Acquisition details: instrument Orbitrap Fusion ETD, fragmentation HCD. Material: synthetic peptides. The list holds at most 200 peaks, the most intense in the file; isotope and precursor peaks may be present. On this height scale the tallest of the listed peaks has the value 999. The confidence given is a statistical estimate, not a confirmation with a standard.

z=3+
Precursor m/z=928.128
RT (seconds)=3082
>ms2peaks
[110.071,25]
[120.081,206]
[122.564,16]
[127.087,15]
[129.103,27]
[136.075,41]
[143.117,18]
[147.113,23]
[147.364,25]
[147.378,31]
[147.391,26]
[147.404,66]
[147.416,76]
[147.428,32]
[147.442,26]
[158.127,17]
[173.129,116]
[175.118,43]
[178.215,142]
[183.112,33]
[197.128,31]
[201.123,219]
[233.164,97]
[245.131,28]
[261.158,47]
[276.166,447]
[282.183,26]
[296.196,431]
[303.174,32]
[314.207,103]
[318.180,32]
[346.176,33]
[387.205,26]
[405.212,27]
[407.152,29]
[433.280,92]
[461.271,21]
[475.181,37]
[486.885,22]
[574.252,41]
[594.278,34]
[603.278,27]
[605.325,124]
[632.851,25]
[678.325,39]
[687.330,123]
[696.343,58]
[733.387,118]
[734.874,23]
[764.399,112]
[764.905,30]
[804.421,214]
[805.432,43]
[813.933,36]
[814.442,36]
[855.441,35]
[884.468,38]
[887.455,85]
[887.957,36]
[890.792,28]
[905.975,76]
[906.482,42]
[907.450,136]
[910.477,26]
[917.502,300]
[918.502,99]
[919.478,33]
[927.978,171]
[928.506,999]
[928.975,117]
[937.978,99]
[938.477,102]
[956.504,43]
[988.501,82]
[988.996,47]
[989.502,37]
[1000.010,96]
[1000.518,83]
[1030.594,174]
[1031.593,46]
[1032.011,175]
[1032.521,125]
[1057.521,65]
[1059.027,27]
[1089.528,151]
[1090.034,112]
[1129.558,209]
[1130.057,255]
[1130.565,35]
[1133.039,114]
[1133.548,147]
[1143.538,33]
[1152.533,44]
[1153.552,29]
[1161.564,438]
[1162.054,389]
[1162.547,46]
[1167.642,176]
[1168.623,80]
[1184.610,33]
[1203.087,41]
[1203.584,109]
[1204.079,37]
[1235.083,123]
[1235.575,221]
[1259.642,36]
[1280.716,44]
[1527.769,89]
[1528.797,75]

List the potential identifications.
1) ISLFGSDSTTM(ox)VSC(cam)LHILAQTLDTR, high

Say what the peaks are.
110.071: imm(H), 120.081: imm(F), 173.129: a2, 175.118: y1, 183.112: b2-H2O, 201.123: b2, 233.164: int(LF-CO), 261.158: int(LF), 276.166: y2, 296.196: b3-H2O, 314.207: b3, 318.180: int(LFG), 405.212: int(SLFG), 407.152: int(FGSD), 433.280: a4, 461.271: b4, 605.325: b6, 733.387: y6, 764.399: y13²⁺, 764.905: y13²⁺ M+1, 804.421: y7, 805.432: y7 M+1, 813.933: y14²⁺, 814.442: y14²⁺ M+1, 855.441: y15-CH4SO²⁺, 887.455: y15²⁺, 887.957: y15²⁺ M+1, 905.975: y16-CH4SO²⁺, 906.482: y16-CH4SO²⁺ M+1, 917.502: y8, 918.502: y8 M+1, 937.978: y16²⁺, 938.477: y16²⁺ M+1, 956.504: y17-CH4SO²⁺, 988.501: y17²⁺, 988.996: y17²⁺ M+1, 989.502: y17²⁺ M+2, 1000.010: y18-CH4SO²⁺, 1000.518: y18-CH4SO²⁺ M+1, 1030.594: y9, 1031.593: y9 M+1, 1032.011: y18²⁺, 1032.521: y18²⁺ M+1, 1089.528: b20²⁺, 1090.034: b20²⁺ M+1, 1129.558: y21-CH4SO²⁺, 1130.057: y21-CH4SO²⁺ M+1, 1130.565: y21-CH4SO²⁺ M+2, 1133.039: y20²⁺, 1133.548: y20²⁺ M+1, 1152.533: y21-H2O²⁺, 1161.564: y21²⁺, 1162.054: y21²⁺ M+1, 1162.547: y21²⁺ M+2, 1167.642: y10, 1203.087: y22-CH4SO²⁺, 1203.584: y22-CH4SO²⁺ M+1, 1204.079: y22-CH4SO²⁺ M+2, 1235.083: y22²⁺, 1235.575: y22²⁺ M+1, 1280.716: y11, 1527.769: y13, 1528.797: y13 M+1

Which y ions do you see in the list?
y1, y2, y6, y7, y8, y9, y10, y11, y13, y14, y15, y16, y17, y18, y20, y21 and y22.

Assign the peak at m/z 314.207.
mz=314.207; ion=b3; description=the first 3 residues (ISL), charge 1+